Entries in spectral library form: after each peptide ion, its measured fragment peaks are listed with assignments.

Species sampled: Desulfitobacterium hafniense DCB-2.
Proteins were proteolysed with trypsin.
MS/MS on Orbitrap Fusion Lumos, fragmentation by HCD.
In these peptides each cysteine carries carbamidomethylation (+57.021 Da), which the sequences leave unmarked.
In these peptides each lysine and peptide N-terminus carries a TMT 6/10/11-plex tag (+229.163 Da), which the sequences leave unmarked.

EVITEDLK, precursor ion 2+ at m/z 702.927
[173.151, 13]
[175.120, 7]
[176.161, 6]
[178.253, 15]
[186.154, 12]
[188.161, 5]
[230.172, 100] "tag ion"
[230.179, 4]
[331.220, 40] "a1"
[345.200, 4]
[346.127, 5] "internal TED"
[359.216, 98] "b1"
[376.279, 38] "y1"
[430.290, 31] "a2"
[432.233, 4]
[457.301, 4]
[458.285, 72] "b2"
[489.364, 62] "y2"
[531.302, 4]
[543.375, 9] "a3"
[571.370, 35] "b3"
[604.391, 18] "y3"
[645.390, 5]
[654.407, 5] "b4-H2O"
[672.418, 15] "b4"
[733.434, 10] "y4"
[773.466, 4] "a5"
[783.451, 4] "b5-H2O"
[801.461, 14] "b5"
[834.483, 31] "y5"
[916.489, 58] "b6"
[947.567, 20] "y6"
[1029.574, 9] "b7"
[1046.636, 14] "y7"
[1060.632, 6]
[1175.675, 8]
[1231.717, 4]
[1232.706, 6]
[1246.713, 17]
[1249.724, 30]
Chance of being right: 0.99

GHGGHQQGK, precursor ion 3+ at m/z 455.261
[100.113, 20]
[101.071, 10] "Imm-Q"
[110.072, 88] "Imm-H"
[114.128, 11]
[116.071, 7]
[146.082, 10]
[167.094, 19] "internal HG-CO"
[173.129, 15]
[178.248, 7]
[178.255, 16]
[195.089, 9] "internal HG"
[230.171, 34] "tag ion"
[234.100, 6]
[252.110, 7] "internal HGG"
[266.126, 6] "internal HQ"
[287.193, 14] "b1"
[315.179, 18]
[324.184, 100]
[327.694, 6]
[336.207, 12]
[338.182, 16] "b5 2+"
[346.695, 26]
[376.278, 16] "y1"
[388.213, 7]
[396.224, 7]
[396.258, 18] "a2"
[402.211, 12] "b6 2+"
[424.253, 26] "b2"
[433.300, 76] "y2"
[449.585, 8] "p-NH3 3+"
[449.919, 9] "p-NH3 3+ M+1"
[481.275, 40] "b3"
[510.301, 23] "a4"
[538.297, 84] "b4"
[544.333, 27] "y3-NH3"
[561.359, 46] "y3"
[647.361, 33] "a5"
[672.392, 27] "y4-NH3"
[675.356, 23] "b5"
[689.418, 18] "y4"
Chance of being right: 0.99

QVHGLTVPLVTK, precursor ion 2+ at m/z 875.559
[178.249, 9]
[211.145, 11] "internal PL"
[230.171, 76] "tag ion"
[237.136, 9] "internal VH"
[330.236, 29] "a1"
[358.231, 90] "b1"
[376.278, 26] "y1"
[391.211, 9]
[429.305, 21] "a2"
[457.300, 56] "b2"
[473.332, 15]
[477.327, 39] "y2"
[489.290, 18]
[490.280, 11]
[508.291, 9]
[517.285, 57]
[566.365, 12] "a3"
[576.396, 15] "y3"
[594.360, 26] "b3"
[602.376, 9]
[630.370, 26]
[651.381, 34] "b4"
[684.428, 11]
[736.471, 15] "a5"
[764.466, 28] "b5"
[786.533, 100] "y5"
[796.444, 9]
[814.455, 14]
[821.487, 8]
[847.504, 29] "b6-H2O"
[865.514, 29] "b6"
[885.601, 15] "y6"
[927.539, 9]
[936.587, 10] "a7"
[946.572, 21] "b7-H2O"
[964.583, 21] "b7"
[986.650, 14] "y7"
[1156.755, 16] "y9"
[1279.774, 11]
[1293.815, 12] "y10"
Chance of being right: 0.99

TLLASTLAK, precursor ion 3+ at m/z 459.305
[125.072, 2]
[153.067, 2]
[157.135, 2]
[171.078, 4]
[176.161, 3]
[187.146, 8]
[230.172, 32] "tag ion"
[238.157, 7]
[287.194, 2]
[301.246, 10]
[303.226, 3] "a1"
[329.241, 13]
[331.221, 17] "b1"
[359.235, 2]
[376.279, 40] "y1"
[386.263, 16]
[400.279, 2]
[416.311, 7] "a2"
[426.295, 3] "b2-H2O"
[444.306, 58] "b2"
[447.317, 100] "y2"
[529.396, 7] "a3"
[557.391, 64] "b3"
[560.402, 20] "y3"
[564.339, 2]
[592.334, 4]
[600.433, 3] "a4"
[628.428, 34] "b4"
[661.450, 4] "y4"
[687.466, 3] "a5"
[697.450, 27] "b5-H2O"
[712.461, 5]
[715.461, 14] "b5"
[748.483, 2] "y5"
[754.472, 2]
[772.483, 2]
[780.488, 5]
[788.514, 4] "a6"
[798.499, 16] "b6-H2O"
[816.509, 5] "b6"
Chance of being right: 0.99

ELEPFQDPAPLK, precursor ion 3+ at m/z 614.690
[101.072, 3] "Imm-Q"
[120.082, 5] "Imm-F"
[141.104, 11] "internal PA-CO"
[169.099, 7] "internal PA"
[183.151, 10]
[185.094, 4] "internal DP-CO"
[196.062, 3]
[213.089, 5] "internal DP"
[217.135, 10] "internal PF-CO"
[226.084, 3]
[227.068, 5]
[230.172, 21] "tag ion"
[244.095, 6] "internal QD"
[245.131, 5] "internal PF"
[284.127, 3] "internal DPA"
[293.713, 25] "y3 2+"
[331.221, 7] "a1"
[359.216, 24] "b1"
[373.190, 5] "internal PFQ"
[374.138, 3]
[376.279, 50] "y1"
[391.165, 3] "internal FQD"
[444.306, 7] "a2"
[471.191, 3]
[472.301, 27] "b2"
[488.218, 8] "internal PFQD"
[489.364, 32] "y2"
[573.350, 15] "a3"
[583.334, 4] "b3-H2O"
[586.418, 84] "y3"
[601.345, 100] "b3"
[657.456, 12] "y4"
[698.398, 11] "b4"
[754.509, 21] "y5"
[817.473, 11] "a5"
[845.468, 17] "b5"
[862.494, 3]
[869.537, 3] "y6"
[973.528, 5] "b6"
[1088.554, 19] "b7"
Chance of being right: 0.99